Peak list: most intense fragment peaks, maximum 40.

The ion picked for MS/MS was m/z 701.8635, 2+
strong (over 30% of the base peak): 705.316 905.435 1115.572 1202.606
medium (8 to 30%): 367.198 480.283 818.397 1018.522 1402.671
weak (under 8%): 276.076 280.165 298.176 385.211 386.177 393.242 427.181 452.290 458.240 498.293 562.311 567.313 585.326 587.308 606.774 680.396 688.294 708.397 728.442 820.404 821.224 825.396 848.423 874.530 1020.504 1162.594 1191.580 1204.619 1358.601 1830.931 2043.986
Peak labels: 705.316 is y5, 818.397 is y6, 905.435 is y7, 1018.522 is y8, 1115.572 is y9, 1202.606 is y10, 385.211 is b4, 498.293 is b5, 585.326 is b6, 688.294 is y5-NH3, 367.198 is b4-H2O, 480.283 is b5-H2O, 567.313 is b6-H2O, 680.396 is b7-H2O, 280.165 is internal ISP-H2O, 298.176 is internal ISP
Likeliest peptide: SISPISLPC(cam)C(cam)LR
Match confidence: high, 99%
Formula: C59H103N17O18S2
Intensity explained: 81%
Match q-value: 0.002
Specificity: one end was not made by the enzyme

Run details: The specimen is from Homo sapiens. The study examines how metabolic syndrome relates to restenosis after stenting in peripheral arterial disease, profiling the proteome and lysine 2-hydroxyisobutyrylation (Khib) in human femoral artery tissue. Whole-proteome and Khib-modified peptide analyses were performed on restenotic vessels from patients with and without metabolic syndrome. Proteins were proteolysed with trypsin. The measurements were made on timsTOF Pro. Note that fragments of known charge are reported as if singly charged.